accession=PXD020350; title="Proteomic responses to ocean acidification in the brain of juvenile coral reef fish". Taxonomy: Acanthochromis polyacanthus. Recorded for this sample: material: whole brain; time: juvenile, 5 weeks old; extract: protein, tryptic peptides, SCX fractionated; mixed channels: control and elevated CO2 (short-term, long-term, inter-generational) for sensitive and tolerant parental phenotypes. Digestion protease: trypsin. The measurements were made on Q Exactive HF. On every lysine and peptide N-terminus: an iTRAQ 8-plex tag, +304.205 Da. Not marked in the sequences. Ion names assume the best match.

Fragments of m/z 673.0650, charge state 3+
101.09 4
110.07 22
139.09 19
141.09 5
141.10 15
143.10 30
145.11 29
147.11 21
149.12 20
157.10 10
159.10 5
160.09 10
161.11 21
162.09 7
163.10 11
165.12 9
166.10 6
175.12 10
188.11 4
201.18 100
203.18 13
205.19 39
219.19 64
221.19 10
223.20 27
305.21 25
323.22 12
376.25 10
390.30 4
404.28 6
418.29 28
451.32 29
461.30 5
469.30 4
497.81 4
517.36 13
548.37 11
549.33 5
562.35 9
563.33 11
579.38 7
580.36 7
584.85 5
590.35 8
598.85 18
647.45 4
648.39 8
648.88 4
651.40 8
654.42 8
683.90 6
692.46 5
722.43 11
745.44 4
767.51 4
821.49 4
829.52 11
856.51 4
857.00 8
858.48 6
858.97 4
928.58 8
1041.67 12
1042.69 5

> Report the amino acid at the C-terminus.
Lysine, written K.

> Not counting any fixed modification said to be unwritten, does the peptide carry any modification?
No, none to report.

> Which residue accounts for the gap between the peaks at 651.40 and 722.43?
Gap: 71.03 | Match: alanine (A) | Residue mass: 71.04

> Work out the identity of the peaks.
305.21 → tag ion
376.25 → b1
451.32 → y1
469.30 → b3^2
497.81 → b4^2
562.35 → y2-H2O
563.33 → b5^2
580.36 → y2
590.35 → b6-NH3^2
598.85 → b6^2
651.40 → y3
683.90 → b8^2
722.43 → y4
821.49 → y5

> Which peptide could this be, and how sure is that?
#1 AKEGMAVAAEK (very high)

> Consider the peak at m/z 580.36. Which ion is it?
m/z 580.36 is y2: the last 2 residues (EK), charge 1+.

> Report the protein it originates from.
Beta-synuclein (A0A3Q1EPJ9), residues 53 to 63; it is shared, with other genes numbering 1.

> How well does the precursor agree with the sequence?
Error in ppm: -3.7 (calculated m/z 673.0675).